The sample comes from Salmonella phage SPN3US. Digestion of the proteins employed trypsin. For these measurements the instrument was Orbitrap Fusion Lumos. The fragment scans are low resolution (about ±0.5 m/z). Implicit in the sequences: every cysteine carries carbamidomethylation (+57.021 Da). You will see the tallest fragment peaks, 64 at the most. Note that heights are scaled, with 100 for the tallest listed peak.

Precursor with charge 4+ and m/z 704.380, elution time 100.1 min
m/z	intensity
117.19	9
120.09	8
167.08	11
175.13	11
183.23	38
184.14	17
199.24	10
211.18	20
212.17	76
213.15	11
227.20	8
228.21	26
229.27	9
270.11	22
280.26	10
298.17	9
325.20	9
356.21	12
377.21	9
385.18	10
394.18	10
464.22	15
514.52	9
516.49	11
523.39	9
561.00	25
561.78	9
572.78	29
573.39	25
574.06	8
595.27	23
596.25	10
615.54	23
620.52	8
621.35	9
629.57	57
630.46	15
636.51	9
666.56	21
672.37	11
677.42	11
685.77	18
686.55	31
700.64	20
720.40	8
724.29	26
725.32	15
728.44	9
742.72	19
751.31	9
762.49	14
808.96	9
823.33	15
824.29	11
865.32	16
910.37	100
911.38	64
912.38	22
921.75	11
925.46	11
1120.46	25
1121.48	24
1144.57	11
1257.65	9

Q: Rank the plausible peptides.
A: VQQLIHPGAEALLLPNPISVEMSAMR [99%]

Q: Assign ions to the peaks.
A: y1 at 175.13 | b2 at 228.21 | y5++ at 298.17 | b3 at 356.21 | y3 at 377.21 | y4 at 464.22 | y10++ at 561.00 | b11++ at 572.78 | y5 at 595.27 | y5 13C at 596.25 | b12++ at 629.57 | b13++ at 685.77 | y6 at 724.29 | y6 13C at 725.32 | b14++ at 742.72 | y7 at 823.33 | y7 13C at 824.29 | y8 at 910.37 | y8 13C at 911.38 | y10 at 1120.46 | b11 at 1144.57 | b12 at 1257.65